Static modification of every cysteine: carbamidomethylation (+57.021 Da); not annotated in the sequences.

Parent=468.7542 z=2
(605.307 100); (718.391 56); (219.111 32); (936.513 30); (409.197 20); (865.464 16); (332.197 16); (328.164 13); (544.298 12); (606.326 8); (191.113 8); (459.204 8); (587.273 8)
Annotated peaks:
ion	m/z
y3 +MMK	409.197
y5 +PV	605.307
y6 +L	718.391
y7 +F	865.464
b2 +AF	219.111
b3 +L	332.197
internal-PVMM	459.204
First choice: AFLPVMMK (99%)
Modifications: none | Elemental formula: C44H73N9O9S2 | Theoretical neutral mass: 935.4973 Da | Explained intensity: 76% | Bond coverage: 4 of 7 | Species: Mus musculus | Observed mass: 935.494 Da

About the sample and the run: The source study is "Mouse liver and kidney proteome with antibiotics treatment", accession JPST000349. The biological source of the sample is Mus musculus. Enzyme: trypsin. Which instrument? TripleTOF 5600.